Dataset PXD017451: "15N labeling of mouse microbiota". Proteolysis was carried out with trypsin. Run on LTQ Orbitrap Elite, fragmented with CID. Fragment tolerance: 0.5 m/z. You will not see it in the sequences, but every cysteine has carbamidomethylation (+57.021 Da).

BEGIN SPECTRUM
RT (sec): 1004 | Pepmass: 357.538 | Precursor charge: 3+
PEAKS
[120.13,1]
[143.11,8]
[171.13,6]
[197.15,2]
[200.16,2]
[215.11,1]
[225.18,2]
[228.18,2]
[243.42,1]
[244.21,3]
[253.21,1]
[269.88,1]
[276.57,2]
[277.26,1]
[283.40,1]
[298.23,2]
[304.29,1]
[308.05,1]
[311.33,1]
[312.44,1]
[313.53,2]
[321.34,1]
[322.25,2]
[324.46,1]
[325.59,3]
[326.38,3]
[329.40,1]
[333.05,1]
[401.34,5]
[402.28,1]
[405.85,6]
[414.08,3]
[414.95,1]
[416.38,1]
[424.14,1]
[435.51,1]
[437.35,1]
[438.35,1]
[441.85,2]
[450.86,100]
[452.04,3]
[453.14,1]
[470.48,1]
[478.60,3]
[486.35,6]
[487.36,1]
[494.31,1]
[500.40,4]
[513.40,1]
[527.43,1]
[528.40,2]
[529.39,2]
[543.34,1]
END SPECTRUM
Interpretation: AVVDAGWKPK
Posterior probability: 0.95
Modified residues: none
Elemental formula: C50H79N13O13
Monoisotopic mass: 1069.5920 Da
Explained intensity: 60%
Cleavages seen: 4 of 9
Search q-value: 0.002
Neutral mass: 1069.592 Da
Residues the ladder does not order: D4-K8, P9-K10
Labelled peaks: a2 (143.11), b2 (171.13), y2 (244.21), y7++ (401.34), y8++ (450.86), y9++ (500.40)